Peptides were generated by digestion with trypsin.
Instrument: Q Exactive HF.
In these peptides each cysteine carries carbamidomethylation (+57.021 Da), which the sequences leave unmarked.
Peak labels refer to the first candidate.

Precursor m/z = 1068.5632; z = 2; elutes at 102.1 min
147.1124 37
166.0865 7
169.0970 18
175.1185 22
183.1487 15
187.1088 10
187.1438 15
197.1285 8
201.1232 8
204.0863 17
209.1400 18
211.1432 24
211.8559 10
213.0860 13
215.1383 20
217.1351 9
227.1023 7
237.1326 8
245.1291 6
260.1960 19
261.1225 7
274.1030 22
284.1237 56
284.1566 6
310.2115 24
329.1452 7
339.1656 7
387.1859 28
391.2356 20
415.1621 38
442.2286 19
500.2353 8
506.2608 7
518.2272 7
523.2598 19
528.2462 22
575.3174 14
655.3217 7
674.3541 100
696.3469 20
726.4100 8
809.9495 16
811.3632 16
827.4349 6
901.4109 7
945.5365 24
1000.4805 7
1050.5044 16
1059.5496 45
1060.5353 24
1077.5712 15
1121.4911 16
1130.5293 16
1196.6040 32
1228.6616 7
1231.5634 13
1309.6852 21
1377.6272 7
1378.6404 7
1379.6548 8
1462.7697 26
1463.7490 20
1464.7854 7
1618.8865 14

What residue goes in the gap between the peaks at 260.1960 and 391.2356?
The observed gap, 131.0396, agrees with the residue mass of methionine (M), 131.0405.

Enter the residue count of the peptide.
21 residues long.

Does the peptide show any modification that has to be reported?
No, none to report.

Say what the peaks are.
y1 147.1124, a2 187.1438, b2-H2O 197.1285, b2 215.1383, y2 260.1960, internal TGD 274.1030, internal PAD 284.1237, internal PLV 310.2115, b4 387.1859, y3 391.2356, internal PADM 415.1621, y4 506.2608, b5 518.2272, internal PADMI 528.2462, y6 674.3541, y16 2+ 809.9495, b8 827.4349, y11 1059.5496, b10 1077.5712, y12 1196.6040, y13 1309.6852, b15 1462.7697, y16 1618.8865

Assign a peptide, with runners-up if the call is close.
LTGDMPLVLHGGTGIPADMIK (99%)

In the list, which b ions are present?
b2, b4, b5, b8, b10 and b15.

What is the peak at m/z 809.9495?
The peak at m/z 809.9495 is the ion y16 2+, which here means the last 16 residues (PLVLHGGTGIPADMIK), charge 2+.